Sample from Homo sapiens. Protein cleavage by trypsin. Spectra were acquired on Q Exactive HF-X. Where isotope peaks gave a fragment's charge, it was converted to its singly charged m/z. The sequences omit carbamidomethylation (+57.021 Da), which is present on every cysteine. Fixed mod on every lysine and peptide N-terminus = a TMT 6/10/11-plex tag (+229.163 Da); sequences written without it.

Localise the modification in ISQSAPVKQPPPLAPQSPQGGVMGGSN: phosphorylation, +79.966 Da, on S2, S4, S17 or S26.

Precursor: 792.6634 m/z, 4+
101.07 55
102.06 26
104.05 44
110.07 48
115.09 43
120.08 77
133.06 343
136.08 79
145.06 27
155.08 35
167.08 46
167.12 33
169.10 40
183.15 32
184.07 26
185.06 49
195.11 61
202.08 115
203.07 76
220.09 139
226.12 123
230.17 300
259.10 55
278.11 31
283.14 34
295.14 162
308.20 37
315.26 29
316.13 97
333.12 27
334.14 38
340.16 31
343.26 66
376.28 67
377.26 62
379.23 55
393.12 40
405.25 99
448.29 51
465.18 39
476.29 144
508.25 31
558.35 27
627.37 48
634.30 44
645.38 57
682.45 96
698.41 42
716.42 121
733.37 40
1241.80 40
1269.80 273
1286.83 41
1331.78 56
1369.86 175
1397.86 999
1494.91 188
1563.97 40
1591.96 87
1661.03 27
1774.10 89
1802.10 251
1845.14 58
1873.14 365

The fragment evidence, y2 at 220.09, y4 at 334.14 and y5 at 465.18, agrees with S17 but not with S26. What is seen for b8 at 1269.80, b9 at 1397.86 and b14 at 1873.14 fits S17 and does not fit S4. Ion evidence (b8 at 1269.80, b9 at 1397.86 and b14 at 1873.14) fits S17, not S2. With the modification at S17, the peptide reads ISQSAPVKQPPPLAPQS(ph)PQGGVMGGSN.

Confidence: 0.99
Annotated peaks:
ion	m/z
b9	1397.86
b14	1873.14
y1	133.06
tag ion	230.17
b8	1269.80
b13	1802.10
b10	1494.91
a9	1369.86
int. PPPLA	476.29
y2	220.09
int. QP	226.12
b5	716.42
y2-H2O	202.08
int. PPPL	405.25
y4-H2O	316.13
int. PVKQ	682.45
a13	1774.10
b11	1591.96
y2-NH3	203.07
b1	343.26
int. PP	195.11
a14	1845.14
b4	645.38
int. PPLA	379.23
y3-H2O	259.10
immonium Q	101.07
b4-H2O	627.37
immonium M	104.05
b5-H2O	698.41
int. AP	169.10
int. PQS(ph)	393.12
a11	1563.97
a8	1241.80
y5	465.18
y4	334.14
int. PPL	308.20
int. PQG	283.14
int. PP-CO	167.12
int. PQGG	340.16
a1	315.26
int. GS	145.06
b3	558.35
int. MGGS	333.12